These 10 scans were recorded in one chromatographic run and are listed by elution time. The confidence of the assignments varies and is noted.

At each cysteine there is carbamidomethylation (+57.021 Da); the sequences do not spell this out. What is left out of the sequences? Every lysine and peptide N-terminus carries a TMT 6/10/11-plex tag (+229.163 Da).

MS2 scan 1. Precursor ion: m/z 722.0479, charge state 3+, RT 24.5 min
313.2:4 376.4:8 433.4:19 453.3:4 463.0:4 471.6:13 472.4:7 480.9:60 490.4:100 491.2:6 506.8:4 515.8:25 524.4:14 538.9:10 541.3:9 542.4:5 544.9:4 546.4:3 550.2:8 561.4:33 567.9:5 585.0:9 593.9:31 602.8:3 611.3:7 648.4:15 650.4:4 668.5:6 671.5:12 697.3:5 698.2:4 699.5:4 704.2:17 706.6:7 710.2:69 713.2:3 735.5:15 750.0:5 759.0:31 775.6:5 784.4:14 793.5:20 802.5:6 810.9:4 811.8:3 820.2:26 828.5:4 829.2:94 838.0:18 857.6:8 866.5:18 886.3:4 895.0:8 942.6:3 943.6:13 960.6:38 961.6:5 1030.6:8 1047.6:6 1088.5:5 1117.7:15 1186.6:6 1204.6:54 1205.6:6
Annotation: 376.4 -> y1, 433.4 -> y2, 453.3 -> b2-H2O, 480.9 -> y8^2, 490.4 -> y3, 491.2 -> y3 13C, 524.4 -> y9^2 or b3-H2O, 561.4 -> y4, 567.9 -> y10^2, 593.9 -> b10-H2O^2, 611.3 -> y11^2, 648.4 -> y5, 668.5 -> y12^2, 671.5 -> b4, 704.2 -> y13^2, 735.5 -> y6, 750.0 -> b13-H2O^2, 759.0 -> b13^2, 793.5 -> b14-H2O^2, 802.5 -> b14^2, 829.2 -> b15-H2O^2, 838.0 -> b15^2, 857.6 -> b16-H2O^2, 866.5 -> b16^2, 895.0 -> b17^2, 942.6 -> y8-H2O, 943.6 -> b7, 960.6 -> y8, 961.6 -> y8 13C, 1030.6 -> b8, 1047.6 -> y9, 1117.7 -> b9, 1186.6 -> b10-H2O, 1204.6 -> b10, 1205.6 -> b10 13C
Ranking: {"QIAESANSSSPQSSAGGK": 0.99}
Share of listed intensity explained: 73%

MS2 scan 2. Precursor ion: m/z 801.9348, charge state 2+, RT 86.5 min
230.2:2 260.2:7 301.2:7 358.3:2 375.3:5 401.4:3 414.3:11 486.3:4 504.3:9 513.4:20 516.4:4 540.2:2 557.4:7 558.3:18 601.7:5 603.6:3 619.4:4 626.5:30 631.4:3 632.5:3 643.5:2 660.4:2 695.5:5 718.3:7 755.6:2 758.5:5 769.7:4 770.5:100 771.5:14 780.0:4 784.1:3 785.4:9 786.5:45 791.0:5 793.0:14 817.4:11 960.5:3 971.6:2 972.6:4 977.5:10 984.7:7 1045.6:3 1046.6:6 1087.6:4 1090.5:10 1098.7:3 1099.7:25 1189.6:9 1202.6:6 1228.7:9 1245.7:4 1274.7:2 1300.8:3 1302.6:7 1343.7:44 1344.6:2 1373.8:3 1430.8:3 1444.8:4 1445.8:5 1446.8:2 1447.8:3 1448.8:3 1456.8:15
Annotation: no ion series assigned
Ranking: unidentified

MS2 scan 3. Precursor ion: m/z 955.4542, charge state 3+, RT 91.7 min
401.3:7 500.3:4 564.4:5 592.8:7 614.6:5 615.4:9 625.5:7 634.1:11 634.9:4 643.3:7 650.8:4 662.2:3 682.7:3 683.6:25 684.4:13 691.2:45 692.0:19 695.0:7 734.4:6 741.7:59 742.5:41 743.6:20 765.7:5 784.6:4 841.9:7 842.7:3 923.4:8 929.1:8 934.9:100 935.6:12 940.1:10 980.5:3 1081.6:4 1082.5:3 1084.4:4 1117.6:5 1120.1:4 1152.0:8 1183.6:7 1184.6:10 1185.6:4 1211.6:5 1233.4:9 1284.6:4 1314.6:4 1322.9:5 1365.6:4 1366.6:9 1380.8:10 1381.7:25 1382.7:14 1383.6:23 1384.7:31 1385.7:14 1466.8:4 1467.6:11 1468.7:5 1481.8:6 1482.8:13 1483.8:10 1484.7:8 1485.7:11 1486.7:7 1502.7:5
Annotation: 401.3 -> y3, 615.4 -> y5, 691.2 -> y13^2, 741.7 -> y14^2, 1084.4 -> b8, 1117.6 -> y21^2, 1284.6 -> b10, 1365.6 -> b11-H2O, 1366.6 -> b11-NH3, 1380.8 -> y13, 1383.6 -> b11, 1481.8 -> y14
Ranking: {"SNSIDGS(ph)NVTVTPGPGEQTVDVEPR": 0.35, "SNS(ph)IDGSNVTVTPGPGEQTVDVEPR": 0.25, "S(ph)NSIDGSNVTVTPGPGEQTVDVEPR": 0.20}

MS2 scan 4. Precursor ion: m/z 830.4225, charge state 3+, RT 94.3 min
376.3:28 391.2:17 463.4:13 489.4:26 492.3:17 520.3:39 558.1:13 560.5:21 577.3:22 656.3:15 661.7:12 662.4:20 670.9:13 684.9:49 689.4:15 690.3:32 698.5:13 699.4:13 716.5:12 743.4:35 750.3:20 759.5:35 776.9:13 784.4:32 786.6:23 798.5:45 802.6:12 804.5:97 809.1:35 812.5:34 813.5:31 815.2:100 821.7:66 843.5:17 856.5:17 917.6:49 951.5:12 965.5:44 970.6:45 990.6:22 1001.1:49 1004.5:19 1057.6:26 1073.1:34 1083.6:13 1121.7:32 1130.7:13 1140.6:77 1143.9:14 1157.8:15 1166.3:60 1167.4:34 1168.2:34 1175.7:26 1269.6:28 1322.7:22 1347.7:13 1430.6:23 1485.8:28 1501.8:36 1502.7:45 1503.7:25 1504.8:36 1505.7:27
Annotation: 376.3 -> y1, 489.4 -> y2, 560.5 -> y3, 684.9 -> b11^2, 689.4 -> y4, 716.5 -> b4, 750.3 -> b12^2, 786.6 -> y5-H2O, 804.5 -> y5, 843.5 -> b13^2, 965.5 -> y15^2 or b15^2, 990.6 -> y6, 1001.1 -> b16^2, 1057.6 -> b17^2, 1073.1 -> y17^2, 1121.7 -> y7, 1347.7 -> y9
Ranking: {"DNTRPGANSPEMWS(fo)EAIK": 0.90}
Share of listed intensity explained: 28%

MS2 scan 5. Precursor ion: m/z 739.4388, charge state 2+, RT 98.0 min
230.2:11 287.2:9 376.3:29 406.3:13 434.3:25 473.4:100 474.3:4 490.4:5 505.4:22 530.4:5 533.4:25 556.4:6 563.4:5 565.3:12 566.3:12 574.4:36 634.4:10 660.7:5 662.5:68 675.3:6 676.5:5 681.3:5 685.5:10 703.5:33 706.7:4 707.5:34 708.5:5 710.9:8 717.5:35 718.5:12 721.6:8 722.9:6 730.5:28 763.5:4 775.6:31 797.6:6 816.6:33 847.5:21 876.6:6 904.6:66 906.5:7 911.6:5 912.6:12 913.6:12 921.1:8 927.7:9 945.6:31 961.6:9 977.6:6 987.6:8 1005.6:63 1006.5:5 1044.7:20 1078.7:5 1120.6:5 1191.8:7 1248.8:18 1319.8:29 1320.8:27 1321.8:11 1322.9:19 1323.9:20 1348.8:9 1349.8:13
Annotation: 287.2 -> b1, 376.3 -> y1, 406.3 -> a2, 434.3 -> b2, 473.4 -> y2, 474.3 -> y2 13C, 505.4 -> a3, 533.4 -> b3, 556.4 -> y3-H2O, 574.4 -> y3, 634.4 -> a4, 662.5 -> b4, 685.5 -> y4-H2O, 703.5 -> y4, 730.5 -> prec-H2O^2, 775.6 -> b5, 816.6 -> y5, 876.6 -> a6, 904.6 -> b6, 927.7 -> y6-H2O, 945.6 -> y6, 977.6 -> a7, 987.6 -> b7-H2O, 1005.6 -> b7, 1006.5 -> b7 13C, 1044.7 -> y7, 1191.8 -> y8
Ranking: {"GFVEIQ(deam)TPK": 0.99}
Share of listed intensity explained: 63%

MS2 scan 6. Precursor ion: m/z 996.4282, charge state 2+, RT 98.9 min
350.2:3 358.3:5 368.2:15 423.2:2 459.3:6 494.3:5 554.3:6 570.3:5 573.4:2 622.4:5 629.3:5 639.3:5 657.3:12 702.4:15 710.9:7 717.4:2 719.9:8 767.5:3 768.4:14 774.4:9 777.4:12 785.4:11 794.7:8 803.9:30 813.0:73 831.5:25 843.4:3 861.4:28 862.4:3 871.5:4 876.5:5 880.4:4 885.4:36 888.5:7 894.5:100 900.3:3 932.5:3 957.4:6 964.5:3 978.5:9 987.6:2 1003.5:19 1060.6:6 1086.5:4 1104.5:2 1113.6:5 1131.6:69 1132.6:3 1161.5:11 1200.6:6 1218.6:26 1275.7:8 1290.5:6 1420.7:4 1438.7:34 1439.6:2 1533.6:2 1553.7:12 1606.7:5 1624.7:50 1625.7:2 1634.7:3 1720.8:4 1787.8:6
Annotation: 350.2 -> y2-H2O, 358.3 -> b1, 368.2 -> y2, 459.3 -> b2, 554.3 -> y4, 573.4 -> b4, 702.4 -> b5, 717.4 -> y5, 774.4 -> y6, 831.5 -> b6, 843.4 -> y7-H2O, 861.4 -> y7, 862.4 -> y7 13C, 871.5 -> b7-NH3, 888.5 -> b7, 932.5 -> y8, 987.6 -> prec-H2O^2, 1003.5 -> b8, 1060.6 -> b9, 1086.5 -> y10-H2O, 1104.5 -> y10, 1113.6 -> b10-H2O, 1131.6 -> b10, 1132.6 -> b10 13C, 1161.5 -> y11, 1200.6 -> b11-H2O, 1218.6 -> b11, 1275.7 -> b12, 1290.5 -> y12, 1420.7 -> b13-H2O, 1438.7 -> b13, 1439.6 -> b13 13C, 1533.6 -> y15, 1553.7 -> b14, 1606.7 -> b15-H2O, 1624.7 -> b15, 1625.7 -> b15 13C, 1634.7 -> y16, 1787.8 -> b16
Ranking: {"QTGGEEGDGASGYDAYW": 0.99}
Share of listed intensity explained: 53%

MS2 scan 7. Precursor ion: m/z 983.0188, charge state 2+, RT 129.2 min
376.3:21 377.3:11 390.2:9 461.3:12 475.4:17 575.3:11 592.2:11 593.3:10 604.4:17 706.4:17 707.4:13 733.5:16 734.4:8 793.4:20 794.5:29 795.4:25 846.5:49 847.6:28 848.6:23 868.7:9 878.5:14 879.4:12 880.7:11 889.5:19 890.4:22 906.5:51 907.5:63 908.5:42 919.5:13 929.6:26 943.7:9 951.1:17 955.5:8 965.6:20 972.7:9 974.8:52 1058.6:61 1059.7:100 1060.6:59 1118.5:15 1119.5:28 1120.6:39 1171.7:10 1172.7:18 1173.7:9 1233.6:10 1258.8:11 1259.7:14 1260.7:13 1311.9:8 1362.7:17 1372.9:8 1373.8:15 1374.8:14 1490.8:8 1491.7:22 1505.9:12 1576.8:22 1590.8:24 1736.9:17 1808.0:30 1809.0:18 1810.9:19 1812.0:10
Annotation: 376.3 -> y1, 390.2 -> b1, 461.3 -> b2, 475.4 -> y2, 575.3 -> b3-NH3, 592.2 -> b3, 604.4 -> y3, 706.4 -> b4, 733.5 -> y4, 734.4 -> y4 13C, 793.4 -> b5, 846.5 -> y5, 847.6 -> y5 13C, 878.5 -> a6, 889.5 -> b6-NH3, 906.5 -> b6, 1058.6 -> y7, 1118.5 -> b8, 1171.7 -> y8, 1258.8 -> y9, 1372.9 -> y10
Ranking: {"CAMNSLPDIEEVK selected as M+1": 0.95, "CAMN(deam)SLPDIEEVK": 0.05}
Share of listed intensity explained: 31%

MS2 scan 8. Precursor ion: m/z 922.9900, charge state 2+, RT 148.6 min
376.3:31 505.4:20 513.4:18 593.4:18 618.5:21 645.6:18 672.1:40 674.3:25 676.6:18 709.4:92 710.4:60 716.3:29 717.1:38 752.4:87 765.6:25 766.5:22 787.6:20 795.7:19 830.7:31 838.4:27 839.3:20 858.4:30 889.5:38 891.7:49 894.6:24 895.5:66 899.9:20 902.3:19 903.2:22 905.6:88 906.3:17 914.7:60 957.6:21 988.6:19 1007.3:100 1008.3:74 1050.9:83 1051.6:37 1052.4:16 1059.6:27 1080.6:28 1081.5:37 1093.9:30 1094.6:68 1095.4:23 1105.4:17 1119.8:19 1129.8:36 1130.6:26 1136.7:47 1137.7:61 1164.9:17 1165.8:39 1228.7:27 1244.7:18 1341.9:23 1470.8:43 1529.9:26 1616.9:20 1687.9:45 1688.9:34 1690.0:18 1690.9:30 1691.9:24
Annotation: 376.3 -> y1, 505.4 -> y2, 618.5 -> y3, 709.4 -> b4, 765.6 -> y4, 838.4 -> b5, 894.6 -> y5, 1007.3 -> y6, 1008.3 -> y6 13C, 1080.6 -> b7, 1136.7 -> y7
Ranking: {"SYNDELQ(deam)FLEK": 0.99}
Share of listed intensity explained: 22%

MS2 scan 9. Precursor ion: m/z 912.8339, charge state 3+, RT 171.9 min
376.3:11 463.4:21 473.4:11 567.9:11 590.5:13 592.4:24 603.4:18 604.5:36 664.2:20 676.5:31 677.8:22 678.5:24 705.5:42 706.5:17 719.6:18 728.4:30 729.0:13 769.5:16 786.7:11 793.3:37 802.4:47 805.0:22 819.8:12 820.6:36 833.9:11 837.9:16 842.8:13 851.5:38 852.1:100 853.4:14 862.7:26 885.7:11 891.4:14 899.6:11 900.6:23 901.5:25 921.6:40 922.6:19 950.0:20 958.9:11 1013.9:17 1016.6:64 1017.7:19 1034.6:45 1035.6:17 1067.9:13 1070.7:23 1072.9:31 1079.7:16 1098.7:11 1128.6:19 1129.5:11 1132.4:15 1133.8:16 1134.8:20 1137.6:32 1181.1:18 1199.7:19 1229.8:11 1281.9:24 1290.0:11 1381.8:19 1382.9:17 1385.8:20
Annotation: 376.3 -> y1, 463.4 -> y2, 592.4 -> y3, 604.5 -> b9^2, 705.5 -> y4, 706.5 -> y4 13C, 719.6 -> b11-H2O^2, 728.4 -> b11^2, 769.5 -> b5-NH3, 802.4 -> b12^2, 820.6 -> y5, 851.5 -> b13^2, 885.7 -> b6, 921.6 -> y6, 922.6 -> y6 13C, 958.9 -> b15^2, 1034.6 -> y7, 1035.6 -> y7 13C, 1070.7 -> b8, 1072.9 -> b17^2, 1133.8 -> y8, 1137.6 -> b18^2, 1381.8 -> y10, 1382.9 -> y10 13C
Ranking: {"VSQNQVGQHFTFVLTDIESK selected as M+1": 0.98}
Share of listed intensity explained: 43%

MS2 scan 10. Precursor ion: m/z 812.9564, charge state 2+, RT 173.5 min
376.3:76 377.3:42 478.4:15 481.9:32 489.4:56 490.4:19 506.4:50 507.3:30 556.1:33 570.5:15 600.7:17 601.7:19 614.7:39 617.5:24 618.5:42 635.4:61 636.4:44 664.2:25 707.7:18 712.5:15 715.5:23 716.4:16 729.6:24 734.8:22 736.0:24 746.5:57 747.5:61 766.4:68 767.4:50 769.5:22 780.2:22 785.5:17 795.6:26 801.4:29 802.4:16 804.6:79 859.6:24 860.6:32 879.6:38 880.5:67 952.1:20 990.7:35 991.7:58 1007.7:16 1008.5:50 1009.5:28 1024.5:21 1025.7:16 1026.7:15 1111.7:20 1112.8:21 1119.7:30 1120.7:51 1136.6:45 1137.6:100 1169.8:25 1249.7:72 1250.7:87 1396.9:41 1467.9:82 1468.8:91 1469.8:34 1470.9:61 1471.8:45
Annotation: 376.3 -> y1, 478.4 -> a2, 489.4 -> y2, 490.4 -> y2 13C, 506.4 -> b2, 617.5 -> y3, 635.4 -> b3, 729.6 -> y4-NH3, 746.5 -> y4, 766.4 -> b4, 859.6 -> y5, 879.6 -> b5, 990.7 -> y6, 1008.5 -> b6, 1009.5 -> b6 13C, 1119.7 -> y7, 1136.6 -> b7, 1249.7 -> b8
Ranking: {"FEEMIQ(deam)QIK": 0.60, "FEEMIQQ(deam)IK": 0.40}

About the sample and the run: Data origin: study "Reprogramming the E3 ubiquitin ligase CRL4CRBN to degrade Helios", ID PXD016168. Sample origin: Homo sapiens. Recorded for this sample: run type: fraction series; strain: Jurkat; material: cells; health: T-cell acute lymphoblastic leukemia cell line; time: 4 hours; tmt channels: vehicle (DMSO) x3, ALV1 1 µM, ALV2 1 µM; fraction: 11. Proteins were digested with trypsin. Fragmentation was carried out by CID, with Orbitrap Fusion Lumos as the instrument. MS2 resolution: low (0.5 m/z tolerance).